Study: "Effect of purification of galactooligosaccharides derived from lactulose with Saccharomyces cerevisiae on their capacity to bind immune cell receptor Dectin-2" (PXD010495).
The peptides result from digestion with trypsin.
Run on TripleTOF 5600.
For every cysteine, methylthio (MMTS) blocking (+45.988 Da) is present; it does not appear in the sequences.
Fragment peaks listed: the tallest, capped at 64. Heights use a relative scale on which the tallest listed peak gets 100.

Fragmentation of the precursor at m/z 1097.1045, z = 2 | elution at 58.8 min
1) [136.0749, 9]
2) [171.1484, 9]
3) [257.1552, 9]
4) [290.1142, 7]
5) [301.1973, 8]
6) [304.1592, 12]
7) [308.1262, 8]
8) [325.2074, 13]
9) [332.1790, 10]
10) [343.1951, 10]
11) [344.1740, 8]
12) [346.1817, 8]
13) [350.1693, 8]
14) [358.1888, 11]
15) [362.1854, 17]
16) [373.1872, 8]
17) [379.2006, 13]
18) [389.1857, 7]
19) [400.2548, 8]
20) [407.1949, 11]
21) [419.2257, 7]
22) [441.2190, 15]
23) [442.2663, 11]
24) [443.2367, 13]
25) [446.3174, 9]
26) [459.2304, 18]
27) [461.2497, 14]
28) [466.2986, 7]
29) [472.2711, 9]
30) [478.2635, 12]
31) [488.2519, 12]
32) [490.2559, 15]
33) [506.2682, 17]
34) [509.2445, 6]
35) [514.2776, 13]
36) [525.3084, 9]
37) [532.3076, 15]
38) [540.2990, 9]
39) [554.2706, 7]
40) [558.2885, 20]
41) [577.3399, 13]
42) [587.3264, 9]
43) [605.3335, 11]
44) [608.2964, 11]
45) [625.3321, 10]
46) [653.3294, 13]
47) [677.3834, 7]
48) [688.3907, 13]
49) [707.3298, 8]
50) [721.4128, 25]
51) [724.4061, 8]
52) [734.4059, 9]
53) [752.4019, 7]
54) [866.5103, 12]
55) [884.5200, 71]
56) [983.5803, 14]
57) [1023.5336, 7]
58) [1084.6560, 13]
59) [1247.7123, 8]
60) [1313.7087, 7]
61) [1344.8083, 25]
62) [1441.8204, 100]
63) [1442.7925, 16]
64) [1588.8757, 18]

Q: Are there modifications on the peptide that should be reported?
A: No, nothing to report.

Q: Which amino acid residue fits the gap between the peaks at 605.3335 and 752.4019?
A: The interval measures 147.0684 and matches phenylalanine (F), residue mass 147.0684.

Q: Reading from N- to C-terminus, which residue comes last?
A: It is lysine (K).

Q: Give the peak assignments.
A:
419.2257,y4
532.3076,y5 +L
688.3907,y7 +GV
884.5200,y9 +PV
983.5803,y10 +V
1084.6560,y11 +T
1247.7123,y12 +Y
1441.8204,y14 +PP
721.4128,y14^2
1588.8757,y15 +F
506.2682,b5
605.3335,b6 +V
752.4019,b7 +F
866.5103,y9-H2O
488.2519,b5-H2O
587.3264,b6-H2O
734.4059,b7-H2O
171.1484,a2
577.3399,a6
724.4061,a7
290.1142,int(YSG-H2O)
308.1262,int(YSG)
407.1949,int(VYSG)
136.0749,imm Y

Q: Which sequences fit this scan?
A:
1. VVYSGVFPPYTVPVGVLSGQK, 99%

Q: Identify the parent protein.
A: Sporulation-specific wall maturation protein (SPS100, P13130), residues 144 to 164.

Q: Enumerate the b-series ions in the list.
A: b5, b6 and b7.

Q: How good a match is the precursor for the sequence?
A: From the calculated m/z, 1097.1013, an error of +2.9 ppm follows.